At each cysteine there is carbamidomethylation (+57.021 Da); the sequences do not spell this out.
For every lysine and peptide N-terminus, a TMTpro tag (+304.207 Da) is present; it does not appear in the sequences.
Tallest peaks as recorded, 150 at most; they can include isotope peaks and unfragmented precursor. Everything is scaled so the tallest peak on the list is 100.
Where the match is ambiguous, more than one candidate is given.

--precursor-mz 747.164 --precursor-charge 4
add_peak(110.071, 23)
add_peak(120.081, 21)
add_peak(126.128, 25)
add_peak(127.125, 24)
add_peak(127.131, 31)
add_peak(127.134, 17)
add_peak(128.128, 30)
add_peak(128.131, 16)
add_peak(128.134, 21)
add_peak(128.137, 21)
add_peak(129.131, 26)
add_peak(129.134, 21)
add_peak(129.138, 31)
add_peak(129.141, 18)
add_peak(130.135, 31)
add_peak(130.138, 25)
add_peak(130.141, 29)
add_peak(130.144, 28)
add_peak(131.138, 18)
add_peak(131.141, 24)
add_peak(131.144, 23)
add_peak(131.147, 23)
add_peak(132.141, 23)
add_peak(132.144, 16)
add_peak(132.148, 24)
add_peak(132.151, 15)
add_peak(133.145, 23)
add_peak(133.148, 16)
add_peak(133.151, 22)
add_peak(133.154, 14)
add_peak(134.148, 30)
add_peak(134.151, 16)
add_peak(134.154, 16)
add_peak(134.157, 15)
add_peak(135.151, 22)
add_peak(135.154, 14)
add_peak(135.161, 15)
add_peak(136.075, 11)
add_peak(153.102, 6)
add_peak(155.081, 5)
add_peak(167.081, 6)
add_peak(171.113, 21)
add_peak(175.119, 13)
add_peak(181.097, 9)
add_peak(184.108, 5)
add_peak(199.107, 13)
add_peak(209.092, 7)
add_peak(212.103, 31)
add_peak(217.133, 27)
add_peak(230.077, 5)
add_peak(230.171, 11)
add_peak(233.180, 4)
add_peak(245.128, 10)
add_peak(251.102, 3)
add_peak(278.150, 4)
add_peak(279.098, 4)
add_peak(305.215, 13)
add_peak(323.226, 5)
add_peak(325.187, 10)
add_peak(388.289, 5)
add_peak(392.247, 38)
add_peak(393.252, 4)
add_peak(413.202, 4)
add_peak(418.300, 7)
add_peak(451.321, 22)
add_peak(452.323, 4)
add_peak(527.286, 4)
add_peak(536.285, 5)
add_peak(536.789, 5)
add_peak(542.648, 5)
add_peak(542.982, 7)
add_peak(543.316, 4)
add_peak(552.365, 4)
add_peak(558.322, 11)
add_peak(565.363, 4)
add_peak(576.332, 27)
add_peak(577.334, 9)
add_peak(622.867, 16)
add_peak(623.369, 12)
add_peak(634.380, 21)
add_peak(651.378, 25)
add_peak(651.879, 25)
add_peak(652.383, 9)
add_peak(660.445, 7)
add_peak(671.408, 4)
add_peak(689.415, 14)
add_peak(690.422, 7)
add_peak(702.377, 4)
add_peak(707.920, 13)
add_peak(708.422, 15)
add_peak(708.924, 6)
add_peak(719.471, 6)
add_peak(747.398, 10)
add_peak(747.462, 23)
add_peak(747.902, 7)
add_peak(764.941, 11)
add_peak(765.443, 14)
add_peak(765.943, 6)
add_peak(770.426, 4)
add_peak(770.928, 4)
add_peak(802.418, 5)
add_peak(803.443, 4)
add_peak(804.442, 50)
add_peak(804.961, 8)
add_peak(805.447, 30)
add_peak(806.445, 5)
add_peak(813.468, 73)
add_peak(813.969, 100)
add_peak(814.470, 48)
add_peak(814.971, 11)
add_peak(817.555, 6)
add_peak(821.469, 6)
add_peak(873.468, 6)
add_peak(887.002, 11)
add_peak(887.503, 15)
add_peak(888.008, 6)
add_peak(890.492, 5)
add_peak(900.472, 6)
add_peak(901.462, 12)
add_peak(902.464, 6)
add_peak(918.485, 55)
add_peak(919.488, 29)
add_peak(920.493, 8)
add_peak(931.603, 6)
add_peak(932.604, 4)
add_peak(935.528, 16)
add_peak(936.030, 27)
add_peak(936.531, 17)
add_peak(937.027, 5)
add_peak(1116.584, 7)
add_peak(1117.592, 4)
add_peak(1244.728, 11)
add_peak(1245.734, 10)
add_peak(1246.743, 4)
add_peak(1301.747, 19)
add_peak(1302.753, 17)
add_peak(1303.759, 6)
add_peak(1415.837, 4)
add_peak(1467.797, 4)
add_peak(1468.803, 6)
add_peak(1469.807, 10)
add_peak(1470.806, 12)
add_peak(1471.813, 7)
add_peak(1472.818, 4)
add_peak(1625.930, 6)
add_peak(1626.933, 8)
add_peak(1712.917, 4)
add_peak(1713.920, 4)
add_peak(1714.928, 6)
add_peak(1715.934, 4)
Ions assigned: 175.119 [y1]; 817.555 [y4]; 931.603 [y5]; 1244.728 [y8]; 622.867 [y8++]; 1301.747 [y9]; 651.378 [y9++]; 707.920 [y10++]; 764.941 [y11++]; 1625.930 [y12]; 813.468 [y12++]; 542.648 [y12+++]; 887.002 [y13++]; 935.528 [y14++]; 392.247 [b1]; 576.332 [b3]; 689.415 [b4]; 804.442 [b5]; 918.485 [b6]; 1116.584 [b8]; 804.961 [y12-NH3++]; 558.322 [b3-H2O]; 671.408 [b4-H2O]; 900.472 [b6-H2O]; 901.462 [b6-NH3]; 890.492 [a6]; 155.081 [internal-GP]; 171.113 [internal-LG]; 181.097 [internal-PT-H2O]; 184.108 [internal-NP-CO]; 199.107 [internal-PT]; 212.103 [internal-NP]; 217.133 [internal-PF-CO]; 230.077 [internal-DN]; 245.128 [internal-PF]; 325.187 [internal-PNL]; 413.202 [internal-PSLD]; 120.081 [Imm-F]; 305.215 [whole tag]; 126.128 [tag reporter]; 127.125 [tag reporter]; 127.131 [tag reporter]; 127.134 [tag reporter]; 128.128 [tag reporter]; 128.131 [tag reporter]; 128.134 [tag reporter]; 128.137 [tag reporter]; 129.131 [tag reporter]; 129.134 [tag reporter]; 129.138 [tag reporter]; 129.141 [tag reporter]; 130.135 [tag reporter]; 130.138 [tag reporter]; 130.141 [tag reporter]; 130.144 [tag reporter]; 131.138 [tag reporter]; 131.141 [tag reporter]; 131.144 [tag reporter]; 131.147 [tag reporter]; 132.141 [tag reporter]; 132.144 [tag reporter]; 132.148 [tag reporter]; 132.151 [tag reporter]; 133.145 [tag reporter]; 133.148 [tag reporter]; 133.151 [tag reporter]; 133.154 [tag reporter]; 134.148 [tag reporter]; 134.151 [tag reporter]; 134.154 [tag reporter]; 134.157 [tag reporter]; 135.151 [tag reporter]; 135.154 [tag reporter]; 135.161 [tag reporter]; 393.252 [b1 isotope]; 542.982 [y12+++ isotope]; 543.316 [y12+++ 2nd isotope]; 577.334 [b3 isotope]; 623.369 [y8++ isotope]; 651.879 [y9++ isotope]; 652.383 [y9++ 2nd isotope]; 690.422 [b4 isotope]; 708.422 [y10++ isotope]; 708.924 [y10++ 2nd isotope]; 765.443 [y11++ isotope]; 765.943 [y11++ 2nd isotope]; 805.447 [b5 isotope]; 806.445 [b5 2nd isotope]; 813.969 [y12++ isotope]; 814.470 [y12++ 2nd isotope]; 814.971 [y12++ 3rd isotope]; 887.503 [y13++ isotope]; 888.008 [y13++ 2nd isotope]; 902.464 [b6-NH3 isotope]; 919.488 [b6 isotope]; 920.493 [b6 2nd isotope]; 932.604 [y5 isotope]; 936.030 [y14++ isotope]; 936.531 [y14++ 2nd isotope]; 937.027 [y14++ 3rd isotope]; 1117.592 [b8 isotope]; 1245.734 [y8 isotope]; 1246.743 [y8 2nd isotope]; 1302.753 [y9 isotope]; 1303.759 [y9 2nd isotope]; 1626.933 [y12 isotope]
Peptide call: SPSLDNPTPFPNLGPSENPLKR
Match probability: 99%
Other candidates: nothing close
Bonds covered: 15 of 21; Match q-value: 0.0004; Source protein: Interferon regulatory factor 3 (IRF3, Q14653); Residues: 173-194; Protein's organism: Homo sapiens; Precursor neutral mass: 2984.627 Da

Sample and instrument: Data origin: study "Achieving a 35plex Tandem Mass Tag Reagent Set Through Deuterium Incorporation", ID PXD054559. The sample under study is from Homo sapiens. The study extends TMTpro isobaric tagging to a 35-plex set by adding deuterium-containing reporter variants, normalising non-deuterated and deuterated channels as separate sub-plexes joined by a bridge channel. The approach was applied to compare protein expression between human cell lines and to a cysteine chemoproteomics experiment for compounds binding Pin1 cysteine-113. Experimental condition: material: cells. Cleaved with trypsin. Fragmentation used: HCD.